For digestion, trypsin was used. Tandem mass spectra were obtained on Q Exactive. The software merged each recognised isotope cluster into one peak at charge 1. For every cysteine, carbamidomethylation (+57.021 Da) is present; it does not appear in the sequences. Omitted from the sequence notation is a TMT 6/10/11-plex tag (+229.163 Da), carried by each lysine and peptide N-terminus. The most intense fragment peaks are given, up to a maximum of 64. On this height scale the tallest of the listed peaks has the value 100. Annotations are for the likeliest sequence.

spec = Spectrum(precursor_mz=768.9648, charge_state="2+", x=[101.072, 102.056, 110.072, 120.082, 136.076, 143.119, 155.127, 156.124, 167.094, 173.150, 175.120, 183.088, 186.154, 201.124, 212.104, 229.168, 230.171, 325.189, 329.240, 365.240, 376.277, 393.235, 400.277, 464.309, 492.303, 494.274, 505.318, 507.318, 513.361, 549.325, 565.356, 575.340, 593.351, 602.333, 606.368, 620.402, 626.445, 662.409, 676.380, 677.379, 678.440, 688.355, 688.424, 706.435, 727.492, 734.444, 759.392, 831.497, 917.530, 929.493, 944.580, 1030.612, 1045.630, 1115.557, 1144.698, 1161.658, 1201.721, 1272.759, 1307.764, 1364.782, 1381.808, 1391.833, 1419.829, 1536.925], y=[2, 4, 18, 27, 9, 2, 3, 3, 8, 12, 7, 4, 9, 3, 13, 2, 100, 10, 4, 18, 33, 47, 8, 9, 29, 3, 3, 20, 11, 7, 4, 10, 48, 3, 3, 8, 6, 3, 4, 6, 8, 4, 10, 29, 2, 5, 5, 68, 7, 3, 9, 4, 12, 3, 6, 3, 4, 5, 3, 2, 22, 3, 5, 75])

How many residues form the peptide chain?
Its length is 9 residues.

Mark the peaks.
376.277	y1 +K
507.318	y2 +M
620.402	y3 +I
734.444	y4 +N
831.497	y5 +P
944.580	y6 +L
1045.630	y7 +T
1144.698	y8 +V
393.235	b1 +Y
492.303	b2 +V
593.351	b3 +T
706.435	b4 +L
917.530	b6 +PN
1030.612	b7 +I
1161.658	b8 +M
575.340	b3-18
688.424	b4-18
365.240	a1
464.309	a2
565.356	a3
678.440	a4
1536.925	parent
201.124	internal VT
212.104	internal PN
325.189	internal LPN
136.076	Y immonium
230.171	intact tag

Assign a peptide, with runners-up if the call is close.
YVTLPNIMK, confident

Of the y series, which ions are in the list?
y1, y2, y3, y4, y5, y6, y7 and y8.